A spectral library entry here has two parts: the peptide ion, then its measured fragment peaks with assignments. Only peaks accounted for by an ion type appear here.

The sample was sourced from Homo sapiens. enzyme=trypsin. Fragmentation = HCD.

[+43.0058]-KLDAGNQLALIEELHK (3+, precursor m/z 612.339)
	129.065: I = 97 AG internal
	129.102: I = 633 y1-H2O
	130.086: I = 84 y1-NH3
	147.113: I = 209 y1
	157.134: I = 179 LA-CO internal
	185.128: I = 110 LA internal
	199.180: I = 173 LI-CO internal
	227.175: I = 93 LI internal
	243.108: I = 127 NQ internal
	243.133: I = 87 IE internal
	251.150: I = 158 LH internal
	266.161: I = 454 y2-H2O
	284.172: I = 1000 y2
	285.190: I = 130 b2
	300.129: I = 96 GNQ internal
	321.663: I = 240 b6^2
	372.177: I = 156 IEE internal
	377.179: I = 127 b7-NH3^2
	383.192: I = 90 b3-NH3
	384.715: I = 113 y6^2
	385.693: I = 346 b7^2
	397.255: I = 344 y3
	400.219: I = 151 b3
	471.255: I = 149 b4
	485.262: I = 142 LIEE internal
	509.235: I = 130 EELH internal
	526.298: I = 316 y4
	528.277: I = 140 b5
	625.294: I = 242 b6-NH3
	637.329: I = 249 y5-H2O
	642.321: I = 348 b6
	655.340: I = 720 y5
	750.417: I = 88 y6-H2O
	753.353: I = 392 b7-NH3
	768.425: I = 859 y6
	770.379: I = 548 b7
	866.444: I = 106 b8-NH3
	881.509: I = 692 y7
	937.471: I = 161 b9-NH3
	952.546: I = 749 y8
	954.507: I = 84 b9
	1065.631: I = 160 y9
P(correct): 0.99